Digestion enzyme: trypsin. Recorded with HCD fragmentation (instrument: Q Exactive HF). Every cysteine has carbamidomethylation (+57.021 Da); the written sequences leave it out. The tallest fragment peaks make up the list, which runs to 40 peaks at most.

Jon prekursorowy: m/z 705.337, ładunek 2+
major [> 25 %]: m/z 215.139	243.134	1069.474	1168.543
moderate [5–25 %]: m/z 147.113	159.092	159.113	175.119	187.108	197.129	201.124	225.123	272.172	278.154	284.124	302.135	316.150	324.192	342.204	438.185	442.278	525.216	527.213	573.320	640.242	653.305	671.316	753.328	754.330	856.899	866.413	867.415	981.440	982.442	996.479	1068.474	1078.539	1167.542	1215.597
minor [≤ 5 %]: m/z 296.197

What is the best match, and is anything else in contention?
1. EIVSDLIDSCMK: secure

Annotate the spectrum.
* 215.139 = a2+
* 243.134 = b2+
* 640.242 = y5+
* 1068.474 = y9+
* 525.216 = y4+
* 753.328 = y6+
* 324.192 = b3-H2O+
* 225.123 = b2-H2O+
* 866.413 = y7+
* 981.440 = y8+
* 1167.542 = y10+
* 302.135 = int(VSD)
* 438.185 = y3+
* 316.150 = int(SDL)
* 187.108 = int(VS)
* 342.204 = b3+
* 284.124 = int(VSD-H2O)
* 278.154 = y2+
* 159.113 = int(VS-CO)
* 147.113 = y1+

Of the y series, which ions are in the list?
y1, y2, y3, y4, y5, y6, y7, y8, y9 and y10.

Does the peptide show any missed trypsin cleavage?
Zero.

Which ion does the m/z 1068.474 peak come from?
At m/z 1068.474: y9+, corresponding to the last 9 residues (SDLIDSCMK), charge 1+.